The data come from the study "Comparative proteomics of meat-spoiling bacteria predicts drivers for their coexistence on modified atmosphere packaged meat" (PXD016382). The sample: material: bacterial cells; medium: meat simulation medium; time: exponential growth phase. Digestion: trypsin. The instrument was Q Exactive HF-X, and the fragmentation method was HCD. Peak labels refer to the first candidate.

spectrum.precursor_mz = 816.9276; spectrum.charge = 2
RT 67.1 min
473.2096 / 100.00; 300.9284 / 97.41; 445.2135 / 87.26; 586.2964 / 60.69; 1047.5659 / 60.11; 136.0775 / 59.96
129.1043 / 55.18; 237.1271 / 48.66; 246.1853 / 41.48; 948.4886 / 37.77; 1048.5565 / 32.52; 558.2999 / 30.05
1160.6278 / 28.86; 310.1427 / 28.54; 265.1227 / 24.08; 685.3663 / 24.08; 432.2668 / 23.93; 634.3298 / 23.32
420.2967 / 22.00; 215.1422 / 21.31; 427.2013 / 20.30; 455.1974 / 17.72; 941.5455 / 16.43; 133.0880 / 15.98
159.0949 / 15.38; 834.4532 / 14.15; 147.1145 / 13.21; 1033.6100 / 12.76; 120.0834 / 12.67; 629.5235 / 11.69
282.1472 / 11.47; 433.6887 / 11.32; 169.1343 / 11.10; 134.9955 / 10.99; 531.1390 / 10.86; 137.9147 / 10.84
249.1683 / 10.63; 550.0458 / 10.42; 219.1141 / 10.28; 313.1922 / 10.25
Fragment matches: 473.2096 [b4+], 445.2135 [a4+], 586.2964 [b5+], 1047.5659 [y9+], 136.0775 [imm Y], 237.1271 [int TY-CO], 246.1853 [y2+], 948.4886 [y8+], 558.2999 [a5+], 310.1427 [b3+], 265.1227 [int TY], 685.3663 [b6+], 432.2668 [y3+], 634.3298 [y5+], 455.1974 [b4-H2O+], 159.0949 [imm W], 834.4532 [y7+], 282.1472 [a3+]
Candidates:
* [-17.0265]-QPTYIVNSLSDWKV	99%
Modified residues: cyclisation to pyroglutamate on the N-terminus; Monoisotopic mass: 1631.8195 Da; Error: +12.9 ppm; Bonds covered: 8 of 13; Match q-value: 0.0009; Residues the ladder does not order: Q1-T3, S8-L9, S10-D11, K13-V14